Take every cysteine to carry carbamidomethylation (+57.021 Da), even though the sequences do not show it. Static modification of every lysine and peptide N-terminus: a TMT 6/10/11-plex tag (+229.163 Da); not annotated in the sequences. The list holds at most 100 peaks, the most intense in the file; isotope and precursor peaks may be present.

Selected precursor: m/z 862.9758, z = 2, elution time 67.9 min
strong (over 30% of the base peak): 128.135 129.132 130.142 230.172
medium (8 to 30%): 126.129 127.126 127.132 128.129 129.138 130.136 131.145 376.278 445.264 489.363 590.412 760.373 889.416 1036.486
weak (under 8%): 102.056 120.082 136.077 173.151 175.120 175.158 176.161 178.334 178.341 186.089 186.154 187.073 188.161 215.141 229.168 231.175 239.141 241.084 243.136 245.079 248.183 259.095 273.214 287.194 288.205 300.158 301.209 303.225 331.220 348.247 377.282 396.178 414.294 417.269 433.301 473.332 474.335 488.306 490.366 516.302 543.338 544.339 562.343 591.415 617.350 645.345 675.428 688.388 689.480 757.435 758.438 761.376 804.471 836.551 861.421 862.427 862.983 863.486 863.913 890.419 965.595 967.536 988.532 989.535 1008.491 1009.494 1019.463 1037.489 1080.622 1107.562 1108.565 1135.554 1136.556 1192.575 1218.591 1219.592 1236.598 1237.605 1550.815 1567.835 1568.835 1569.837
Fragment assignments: y1 = 376.278 | y2 = 489.363 | y3 = 590.412 | y4 = 689.480 | y5 = 836.551 | y6 = 965.595 | y7 = 1080.622 | b1 = 331.220 | b2 = 445.264 | b3 = 516.302 | b4 = 645.345 | b5 = 760.373 | b6 = 889.416 | b7 = 1036.486 | b8 = 1135.554 | b9 = 1236.598 | b7-NH3 = 1019.463 | b9-H2O = 1218.591 | a1 = 303.225 | a2 = 417.269 | a3 = 488.306 | a4 = 617.350 | a6 = 861.421 | a7 = 1008.491 | a8 = 1107.562 | p++ = 862.983 | int(NA) = 186.089 | int(TI) = 215.141 | int(EN[+0.9840]) = 245.079 | imm(E) = 102.056 | imm(F) = 120.082 | tag ion = 230.172 | reporter ion = 126.129 | reporter ion = 127.126 | reporter ion = 127.132 | reporter ion = 128.129 | reporter ion = 128.135 | reporter ion = 129.132 | reporter ion = 129.138 | reporter ion = 130.136 | reporter ion = 130.142 | reporter ion = 131.145 | tag ion isotope = 231.175 | y1 isotope = 377.282 | y2 isotope = 490.366 | y3 isotope = 591.415 | b5 isotope = 761.376 | a6 isotope = 862.427 | p++ isotope = 863.486 | b6 isotope = 890.419 | a7 isotope = 1009.494 | b7 isotope = 1037.489 | a8 isotope = 1108.565 | b8 isotope = 1136.556 | b9-H2O isotope = 1219.592 | b9 isotope = 1237.605
Best match: TNAEN[+0.9840]EFVTIK [99%]
Theoretical neutral mass: 1723.9398 Da
Matched intensity: 85%
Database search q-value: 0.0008
Precursor neutral mass: 1723.937 Da

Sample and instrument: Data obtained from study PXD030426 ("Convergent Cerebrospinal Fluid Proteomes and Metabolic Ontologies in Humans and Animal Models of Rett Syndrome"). The study's record names Homo sapiens and Rattus norvegicus. Enzymatic digestion was performed using trypsin. MS/MS on Orbitrap Fusion Lumos, fragmentation by HCD.